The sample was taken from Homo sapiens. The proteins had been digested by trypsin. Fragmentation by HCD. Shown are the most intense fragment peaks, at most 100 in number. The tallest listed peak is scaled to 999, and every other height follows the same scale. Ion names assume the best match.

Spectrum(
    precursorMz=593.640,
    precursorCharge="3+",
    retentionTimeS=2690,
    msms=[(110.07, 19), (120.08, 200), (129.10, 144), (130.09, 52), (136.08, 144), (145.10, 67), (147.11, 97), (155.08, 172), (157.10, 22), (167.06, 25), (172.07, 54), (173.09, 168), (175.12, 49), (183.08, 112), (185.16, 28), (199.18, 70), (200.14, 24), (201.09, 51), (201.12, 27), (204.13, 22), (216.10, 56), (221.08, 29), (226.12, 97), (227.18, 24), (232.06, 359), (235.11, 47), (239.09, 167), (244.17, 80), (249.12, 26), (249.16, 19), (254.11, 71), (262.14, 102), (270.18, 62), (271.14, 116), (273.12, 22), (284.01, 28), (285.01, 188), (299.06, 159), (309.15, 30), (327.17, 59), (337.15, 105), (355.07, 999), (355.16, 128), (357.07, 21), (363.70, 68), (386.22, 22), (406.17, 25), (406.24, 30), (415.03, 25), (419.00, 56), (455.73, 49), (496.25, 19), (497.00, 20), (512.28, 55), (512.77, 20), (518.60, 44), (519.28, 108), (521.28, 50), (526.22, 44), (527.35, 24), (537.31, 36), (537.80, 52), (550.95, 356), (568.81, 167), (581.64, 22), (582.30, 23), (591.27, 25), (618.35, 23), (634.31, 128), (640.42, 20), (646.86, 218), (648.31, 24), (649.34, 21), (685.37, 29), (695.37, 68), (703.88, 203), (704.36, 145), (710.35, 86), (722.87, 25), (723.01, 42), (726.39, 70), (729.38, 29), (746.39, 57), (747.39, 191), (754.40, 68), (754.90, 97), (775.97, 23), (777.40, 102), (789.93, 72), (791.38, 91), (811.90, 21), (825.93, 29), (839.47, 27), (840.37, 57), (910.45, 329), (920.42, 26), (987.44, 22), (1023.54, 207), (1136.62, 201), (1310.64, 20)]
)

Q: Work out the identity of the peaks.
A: y1 +K = 147.11, y2 +D = 262.14, y4 +KE = 519.28, y5 +D = 634.31, y6 +L = 747.39, y7 +Y = 910.45, y7(2+) = 455.73, y8 +L = 1023.54, y9 +L = 1136.62, y9(2+) = 568.81, y10(2+) +V = 618.35, y11(2+) +G = 646.86, y12(2+) +N = 703.88, y13(2+) +T = 754.40, y14(2+) +A = 789.93, b2 +EA = 201.09, y1-H2O = 129.10, y1-NH3 = 130.09, y6-H2O = 729.38, y12-NH3(2+) = 695.37, b2-H2O = 183.08, b3-H2O = 254.11, b4-H2O = 355.16, b6-H2O = 526.22, a2 = 173.09, int GVL = 270.18, int NGV = 271.14, int TNG = 273.12, immonium Y = 136.08, y13(2+)+i = 754.90

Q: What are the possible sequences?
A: EAATNGVLLYLDKEDK
Confidence in the match: fairly high, 90%

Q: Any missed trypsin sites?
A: Missed cleavages: 1; C-terminal to K13.

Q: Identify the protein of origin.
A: Cerebellin-4 (CBLN4, Q9NTU7), residues 159 to 174.

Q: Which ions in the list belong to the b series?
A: b2.

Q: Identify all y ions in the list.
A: y1, y2, y4, y5, y6, y7, y8, y9, y10, y11, y12, y13 and y14.